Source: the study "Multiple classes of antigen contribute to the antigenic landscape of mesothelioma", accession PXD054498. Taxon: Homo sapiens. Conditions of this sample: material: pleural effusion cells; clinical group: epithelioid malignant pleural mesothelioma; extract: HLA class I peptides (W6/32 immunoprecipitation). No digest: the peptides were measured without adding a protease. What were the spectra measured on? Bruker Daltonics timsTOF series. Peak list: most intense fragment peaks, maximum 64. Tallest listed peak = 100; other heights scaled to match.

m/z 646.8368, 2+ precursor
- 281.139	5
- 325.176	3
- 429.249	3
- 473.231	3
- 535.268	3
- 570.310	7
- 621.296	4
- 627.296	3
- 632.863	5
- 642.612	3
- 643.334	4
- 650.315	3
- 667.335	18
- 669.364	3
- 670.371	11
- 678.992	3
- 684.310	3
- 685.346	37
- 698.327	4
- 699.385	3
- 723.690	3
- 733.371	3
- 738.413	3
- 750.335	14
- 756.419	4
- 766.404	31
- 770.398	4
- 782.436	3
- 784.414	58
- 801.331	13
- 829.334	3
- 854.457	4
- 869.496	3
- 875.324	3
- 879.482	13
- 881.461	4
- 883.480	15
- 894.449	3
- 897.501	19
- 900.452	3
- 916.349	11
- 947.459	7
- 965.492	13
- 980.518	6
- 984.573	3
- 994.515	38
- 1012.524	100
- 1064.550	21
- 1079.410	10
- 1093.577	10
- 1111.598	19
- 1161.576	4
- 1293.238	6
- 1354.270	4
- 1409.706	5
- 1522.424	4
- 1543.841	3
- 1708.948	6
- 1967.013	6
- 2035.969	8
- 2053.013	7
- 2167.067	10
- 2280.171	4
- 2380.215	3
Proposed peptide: EVVNKDVLDVY
Confidence: almost certain, 99%
Not ruled out: none
Modified residues: none | Molecular formula: C58H93N13O20 | Precursor mass error: -5.4 ppm | Matched intensity: 63% | Cleavages seen: 8 of 10 | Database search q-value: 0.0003 | From protein: DNA replication licensing factor MCM7 (MCM7, P33993) | Residues whose order the peaks leave open: E1-V2, N4-K5
Explained peaks:
1012.524: b9
784.414: b7
994.515: b9-H2O
685.346: b6
766.404: b7-H2O
1064.550: y9
1111.598: b10
897.501: b8
667.335: b6-H2O
879.482: b8-H2O
965.492: y8
1093.577: b10-H2O
570.310: b5
947.459: y8-H2O
281.139: y2
756.419: a7
869.496: a8